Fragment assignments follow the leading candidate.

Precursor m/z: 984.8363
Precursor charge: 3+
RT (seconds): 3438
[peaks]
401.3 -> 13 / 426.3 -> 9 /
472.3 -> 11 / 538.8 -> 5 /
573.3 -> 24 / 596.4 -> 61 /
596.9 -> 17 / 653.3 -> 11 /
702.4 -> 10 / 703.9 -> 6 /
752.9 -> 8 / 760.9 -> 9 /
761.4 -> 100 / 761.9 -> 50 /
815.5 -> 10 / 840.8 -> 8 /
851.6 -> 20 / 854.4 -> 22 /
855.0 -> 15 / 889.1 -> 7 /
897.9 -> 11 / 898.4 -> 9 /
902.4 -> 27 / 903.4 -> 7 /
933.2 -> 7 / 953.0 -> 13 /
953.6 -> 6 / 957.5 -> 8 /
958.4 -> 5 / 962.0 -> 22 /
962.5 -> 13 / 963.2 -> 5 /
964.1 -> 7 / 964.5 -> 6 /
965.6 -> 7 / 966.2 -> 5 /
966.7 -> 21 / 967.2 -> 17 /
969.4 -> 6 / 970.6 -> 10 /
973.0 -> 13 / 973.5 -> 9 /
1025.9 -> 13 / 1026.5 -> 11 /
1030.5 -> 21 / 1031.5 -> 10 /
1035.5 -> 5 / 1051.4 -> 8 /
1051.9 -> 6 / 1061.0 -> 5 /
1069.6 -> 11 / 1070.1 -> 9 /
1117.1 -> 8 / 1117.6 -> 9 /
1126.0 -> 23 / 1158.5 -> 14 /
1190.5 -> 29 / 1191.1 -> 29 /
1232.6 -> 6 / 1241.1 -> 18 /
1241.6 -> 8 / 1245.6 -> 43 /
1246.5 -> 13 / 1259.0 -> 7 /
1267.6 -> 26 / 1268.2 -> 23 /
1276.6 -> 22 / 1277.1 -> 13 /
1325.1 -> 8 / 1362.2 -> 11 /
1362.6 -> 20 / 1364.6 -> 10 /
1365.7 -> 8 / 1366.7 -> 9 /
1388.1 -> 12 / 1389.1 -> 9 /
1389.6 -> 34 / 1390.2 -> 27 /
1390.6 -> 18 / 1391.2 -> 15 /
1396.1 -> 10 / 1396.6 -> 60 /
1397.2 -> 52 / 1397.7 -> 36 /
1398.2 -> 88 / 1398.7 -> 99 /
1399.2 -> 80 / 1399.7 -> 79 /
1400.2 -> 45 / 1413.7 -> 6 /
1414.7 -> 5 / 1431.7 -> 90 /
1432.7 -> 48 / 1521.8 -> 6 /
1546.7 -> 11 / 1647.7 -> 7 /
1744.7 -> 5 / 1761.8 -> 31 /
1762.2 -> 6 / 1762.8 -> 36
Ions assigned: 472.3: y4, 573.3: y5 +T, 702.4: y6 +E, 902.4: y8 +SL, 1030.5: y9 +Q, 1158.5: y10 +Q, 1245.6: y11 +S, 1431.7: y12 +W, 1546.7: y13 +D, 1647.7: y14 +T, 1761.8: y15 +N, 1051.4: y19^2+, 851.6: b3 +(+304.21)-GGK(+304.21), 426.3: b3^2+, 538.8: b6^2+ +PGA, 596.4: b7^2+ +D, 653.3: b8^2+ +N, 703.9: b9^2+ +T, 1521.8: b10 +D, 761.4: b10^2+, 854.4: b11^2+ +W, 897.9: b12^2+ +S, 962.0: b13^2+ +Q, 1025.9: b14^2+ +Q, 1069.6: b15^2+ +S, 1126.0: b16^2+ +L, 1190.5: b17^2+ +E, 1241.1: b18^2+ +T, 1276.6: b19^2+ +A, 1325.1: b20^2+ +P, 1389.6: b21^2+ +E, 1413.7: y12-H2O, 1744.7: y15-NH3, 965.6: y17-H2O^2+, 889.1: b12-H2O^2+, 953.0: b13-H2O^2+, 1117.1: b16-H2O^2+, 401.3: y3 or b2-H2O, 815.5: y7 or y14-H2O^2+, 1267.6: y20^2+ or b19-H2O^2+, 903.4: y8 13C, 1031.5: y9 13C, 1246.5: y11 13C, 1432.7: y12 13C
Candidates:
1. (+304.21)-GGK(+304.21)PGADNTDWSQQSLETAPER | 0.99
Modifications: a TMTpro tag on the N-terminus and a TMTpro tag on K3
Elemental formula: C113[13C]14H200N32[15N]4O44
Explained intensity: 45%
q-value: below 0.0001
Species: Streptomyces formicae
Observed mass: 2951.487 Da
Order not fixed by the main ion series: G1-K3, P4-A6

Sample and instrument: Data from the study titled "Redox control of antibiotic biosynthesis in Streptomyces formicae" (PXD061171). Species: Streptomyces formicae. Protease: trypsin. The measurements used Orbitrap Eclipse as the mass spectrometer and CID for fragmentation. Expect fragment mass errors of up to 0.5 m/z.